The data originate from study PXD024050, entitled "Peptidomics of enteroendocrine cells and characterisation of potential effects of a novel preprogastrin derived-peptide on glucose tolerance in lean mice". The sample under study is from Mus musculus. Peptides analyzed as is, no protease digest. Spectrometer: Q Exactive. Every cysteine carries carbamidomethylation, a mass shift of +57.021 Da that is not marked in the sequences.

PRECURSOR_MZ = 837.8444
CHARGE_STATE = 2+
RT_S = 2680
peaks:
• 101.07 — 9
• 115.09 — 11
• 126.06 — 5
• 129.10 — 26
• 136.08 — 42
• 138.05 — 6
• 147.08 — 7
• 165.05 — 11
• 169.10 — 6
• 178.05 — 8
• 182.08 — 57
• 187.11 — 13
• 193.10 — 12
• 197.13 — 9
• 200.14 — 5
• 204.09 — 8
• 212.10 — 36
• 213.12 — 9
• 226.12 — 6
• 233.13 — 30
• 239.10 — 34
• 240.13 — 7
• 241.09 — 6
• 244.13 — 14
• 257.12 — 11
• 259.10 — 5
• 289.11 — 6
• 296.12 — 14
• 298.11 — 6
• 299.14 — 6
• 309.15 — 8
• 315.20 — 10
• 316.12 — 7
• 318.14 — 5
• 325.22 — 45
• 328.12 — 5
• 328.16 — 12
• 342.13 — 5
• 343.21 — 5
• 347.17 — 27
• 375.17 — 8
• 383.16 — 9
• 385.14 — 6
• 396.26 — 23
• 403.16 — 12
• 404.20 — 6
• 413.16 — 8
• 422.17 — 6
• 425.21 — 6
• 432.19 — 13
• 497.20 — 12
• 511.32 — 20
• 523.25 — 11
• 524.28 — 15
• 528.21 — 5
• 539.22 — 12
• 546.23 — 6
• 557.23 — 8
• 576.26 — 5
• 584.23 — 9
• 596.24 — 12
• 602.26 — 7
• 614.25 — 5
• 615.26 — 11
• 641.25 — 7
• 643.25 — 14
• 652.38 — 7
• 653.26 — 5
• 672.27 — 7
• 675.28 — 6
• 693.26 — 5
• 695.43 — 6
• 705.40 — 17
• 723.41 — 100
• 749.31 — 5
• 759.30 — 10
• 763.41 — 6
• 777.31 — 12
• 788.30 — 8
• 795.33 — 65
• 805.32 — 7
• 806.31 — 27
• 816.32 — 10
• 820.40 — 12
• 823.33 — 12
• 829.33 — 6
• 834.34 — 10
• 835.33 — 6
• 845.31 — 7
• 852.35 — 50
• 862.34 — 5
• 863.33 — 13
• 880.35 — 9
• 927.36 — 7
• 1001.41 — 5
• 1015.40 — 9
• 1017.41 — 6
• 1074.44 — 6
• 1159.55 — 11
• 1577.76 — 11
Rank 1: GGPYGGGNYGPGGSGGSGGY
Confidence in the match: 0.99
Modified residues: none
Monoisotopic mass: 1673.6706 Da
Precursor mass error: +2.2 ppm
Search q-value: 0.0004
Taxon: Mus musculus
Neutral mass: 1673.674 Da
Order not fixed by the main ion series: G1-P3, N8-Y9, P11-G12
What each peak is:
mz,ion
136.08,imm Y
182.08,y1
212.10,b3
239.10,y2
289.11,int. SGGS
296.12,y3
299.14,int. PGGS
318.14,int. GPY
347.17,a4
375.17,b4
383.16,y4
422.17,y5-H2O
432.19,b5
497.20,y6
546.23,b7
584.23,y7
641.25,y8
643.25,b8-NH3
777.31,y10-H2O
795.33,y10
806.31,b9-NH3
823.33,b9
829.33,precursor-NH3(2+)
834.34,y11-H2O
852.35,y11
863.33,b10-NH3
880.35,b10
1017.41,b12-NH3
1074.44,b13-NH3